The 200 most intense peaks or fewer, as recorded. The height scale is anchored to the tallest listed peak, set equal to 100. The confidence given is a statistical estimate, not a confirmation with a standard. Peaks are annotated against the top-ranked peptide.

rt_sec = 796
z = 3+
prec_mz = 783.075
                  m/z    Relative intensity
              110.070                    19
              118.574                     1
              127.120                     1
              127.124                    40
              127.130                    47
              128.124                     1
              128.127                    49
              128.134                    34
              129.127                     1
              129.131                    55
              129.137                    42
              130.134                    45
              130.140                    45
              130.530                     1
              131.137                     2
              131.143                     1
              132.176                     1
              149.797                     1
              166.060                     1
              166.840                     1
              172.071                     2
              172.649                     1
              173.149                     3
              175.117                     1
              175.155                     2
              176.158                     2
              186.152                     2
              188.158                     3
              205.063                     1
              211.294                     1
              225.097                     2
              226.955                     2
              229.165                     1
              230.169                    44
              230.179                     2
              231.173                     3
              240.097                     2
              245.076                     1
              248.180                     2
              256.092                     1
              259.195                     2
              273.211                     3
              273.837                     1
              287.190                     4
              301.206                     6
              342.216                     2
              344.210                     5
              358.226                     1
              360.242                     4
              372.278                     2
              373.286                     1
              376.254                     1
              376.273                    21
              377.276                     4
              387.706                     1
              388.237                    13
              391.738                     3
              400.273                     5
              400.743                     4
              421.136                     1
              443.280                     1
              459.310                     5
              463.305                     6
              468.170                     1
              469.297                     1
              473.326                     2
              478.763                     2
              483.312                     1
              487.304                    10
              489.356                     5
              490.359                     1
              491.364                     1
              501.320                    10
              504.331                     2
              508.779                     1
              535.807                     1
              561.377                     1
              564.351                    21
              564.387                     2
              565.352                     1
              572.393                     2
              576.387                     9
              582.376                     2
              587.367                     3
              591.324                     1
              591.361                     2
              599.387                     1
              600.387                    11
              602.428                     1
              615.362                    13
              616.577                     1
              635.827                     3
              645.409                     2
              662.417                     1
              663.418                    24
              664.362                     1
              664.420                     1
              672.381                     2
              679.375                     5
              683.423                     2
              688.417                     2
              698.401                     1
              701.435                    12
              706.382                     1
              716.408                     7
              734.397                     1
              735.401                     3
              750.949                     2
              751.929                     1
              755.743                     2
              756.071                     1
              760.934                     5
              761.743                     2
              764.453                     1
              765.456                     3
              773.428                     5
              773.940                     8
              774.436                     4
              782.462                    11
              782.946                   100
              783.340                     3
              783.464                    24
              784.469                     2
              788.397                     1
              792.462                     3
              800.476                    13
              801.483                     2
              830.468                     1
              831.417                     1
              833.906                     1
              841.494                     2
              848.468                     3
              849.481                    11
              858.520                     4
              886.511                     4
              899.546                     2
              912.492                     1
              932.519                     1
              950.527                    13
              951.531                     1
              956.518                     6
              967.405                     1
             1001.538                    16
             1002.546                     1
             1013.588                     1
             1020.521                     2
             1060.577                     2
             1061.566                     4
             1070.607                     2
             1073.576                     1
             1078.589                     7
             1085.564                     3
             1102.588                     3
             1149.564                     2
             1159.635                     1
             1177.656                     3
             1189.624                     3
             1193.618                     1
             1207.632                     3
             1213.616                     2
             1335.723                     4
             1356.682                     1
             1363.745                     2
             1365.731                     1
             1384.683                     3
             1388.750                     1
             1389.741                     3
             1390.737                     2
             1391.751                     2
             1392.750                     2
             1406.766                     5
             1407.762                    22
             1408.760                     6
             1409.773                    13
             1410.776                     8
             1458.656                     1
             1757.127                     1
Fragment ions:
mz,ion
110.070,imm(H)
127.120,tag reporter
127.124,tag reporter
127.130,tag reporter
128.124,tag reporter
128.127,tag reporter
128.134,tag reporter
129.127,tag reporter
129.131,tag reporter
129.137,tag reporter
130.134,tag reporter
130.140,tag reporter
131.137,tag reporter
131.143,tag reporter
230.169,intact tag
231.173,intact tag 13C
273.211,a1
301.206,b1
372.278,a2
376.273,y1
377.276,y1 13C
391.738,y5-H2O^2+
400.273,b2
400.743,y5^2+
421.136,internal TM(+15.99)GD
473.326,a3
483.312,b3-H2O
489.356,y2
490.359,y2 13C
501.320,b3
535.807,y8^2+
572.393,a4
576.387,y3
582.376,b4-H2O
591.324,y9-NH3^2+
600.387,b4
645.409,y4-H2O
663.418,y4
664.362,y10^2+
664.420,y4 13C
683.423,b5-H2O
701.435,b5
761.743,parent-CH4SO^3+
784.469,b6-CH4SO
800.476,y5
801.483,y5 13C
833.906,b14-H2O^2+
841.494,b7-CH4SO
848.468,b6
899.546,y6
956.518,b8-CH4SO
1013.588,y7
1020.521,b8
1070.607,y8
1085.564,b9-CH4SO
1149.564,b9
1213.616,b10-CH4SO
1384.683,b12-CH4SO
Best match: (+229.16)-AVTVTM(+15.99)GDEQGNVHSSLK(+229.16) - 99%
Molecular formula: C93[13C]8H169N25[15N]2O34S
Matched intensity: 55%
Bonds covered: 16 of 17
Neutral mass: 2346.203 Da
Residues whose order the peaks leave open: G7-D8
Another precursor seems to contribute: (+229.16)-GTVQTGLDTSK(+229.16) [z=2] - b2 388.237, y2 463.305, b3 487.304, y3 564.351, b4 615.362, y4 679.375, b5 716.408, b6 773.428, y5 792.462, y6 849.481, b7 886.511, y7 950.527, b8 1001.538, y8 1078.589, b9 1102.588, y9 1177.656, b10 1189.624

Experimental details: Peptides were produced with trypsin as the protease. The peptide ions were fragmented by HCD.